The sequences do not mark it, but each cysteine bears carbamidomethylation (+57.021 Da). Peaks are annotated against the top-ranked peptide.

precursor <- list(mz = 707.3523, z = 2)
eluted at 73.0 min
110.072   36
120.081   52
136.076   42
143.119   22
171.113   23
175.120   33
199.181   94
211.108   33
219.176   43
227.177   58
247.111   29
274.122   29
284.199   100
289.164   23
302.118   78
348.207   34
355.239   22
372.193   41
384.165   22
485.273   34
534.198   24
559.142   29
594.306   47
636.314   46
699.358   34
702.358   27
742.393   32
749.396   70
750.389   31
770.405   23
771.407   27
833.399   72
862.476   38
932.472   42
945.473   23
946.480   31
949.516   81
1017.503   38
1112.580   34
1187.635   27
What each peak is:
175.120: y_1 +R
636.314: y_5
749.396: y_6 +I
862.476: y_7 +L
949.516: y_8 +S
1112.580: y_9 +Y
302.118: b_2 +[+27.9949]-CL
274.122: a_2
120.081: imm. F
136.076: imm. Y
Likeliest peptide: [+27.9949]-CLYSLINEAFR 70%; else other 30%
Measured neutral mass: 1412.690 Da

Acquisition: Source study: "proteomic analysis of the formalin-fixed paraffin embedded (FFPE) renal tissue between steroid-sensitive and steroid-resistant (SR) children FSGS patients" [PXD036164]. Source organism: Homo sapiens. Sample details: material: kidney biopsy, formalin-fixed paraffin-embedded; clinical group: focal segmental glomerulosclerosis (children). The peptides come from proteins digested with trypsin. These are HCD spectra acquired on Q Exactive HF.